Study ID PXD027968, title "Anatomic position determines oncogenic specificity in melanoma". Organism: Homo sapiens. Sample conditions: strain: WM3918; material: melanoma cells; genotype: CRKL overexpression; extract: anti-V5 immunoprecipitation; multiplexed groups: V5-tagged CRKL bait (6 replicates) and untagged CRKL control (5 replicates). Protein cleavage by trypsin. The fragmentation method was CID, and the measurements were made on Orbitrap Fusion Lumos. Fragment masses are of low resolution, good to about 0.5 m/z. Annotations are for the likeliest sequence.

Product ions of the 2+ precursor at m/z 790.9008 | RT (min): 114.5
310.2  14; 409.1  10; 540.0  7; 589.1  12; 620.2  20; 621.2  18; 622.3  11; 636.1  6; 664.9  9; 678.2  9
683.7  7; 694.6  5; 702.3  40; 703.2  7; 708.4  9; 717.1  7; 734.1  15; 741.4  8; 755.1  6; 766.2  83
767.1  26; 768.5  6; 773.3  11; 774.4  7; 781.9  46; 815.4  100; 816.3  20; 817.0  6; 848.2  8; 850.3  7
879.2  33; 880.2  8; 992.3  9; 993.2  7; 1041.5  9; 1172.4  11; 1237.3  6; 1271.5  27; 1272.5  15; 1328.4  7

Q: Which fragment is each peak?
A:
815.4 b5
766.2 y7
781.9 prec-18^2
702.3 b4
879.2 y8
1271.5 b9
767.1 y7 isotope
816.3 b5 isotope
1272.5 b9 isotope
589.1 b3
1172.4 b8
409.1 y4
992.3 y9
1041.5 b7
880.2 y8 isotope
993.2 y9 isotope
540.0 y5
703.2 b4 isotope

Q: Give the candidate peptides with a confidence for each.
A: (+229.16)-DMIILPEMVGSM(+15.99)
Posterior probability: 99%

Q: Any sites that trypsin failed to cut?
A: Missed cleavages: none.

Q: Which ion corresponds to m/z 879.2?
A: The peak at m/z 879.2 comes from y8, that is, the last 8 residues (LPEMVGSM), charge 1+.

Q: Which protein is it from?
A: Small ribosomal subunit protein uS19 (RPS15, P62841), residues 82 to 93.

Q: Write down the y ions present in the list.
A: y4, y5, y7, y8 and y9.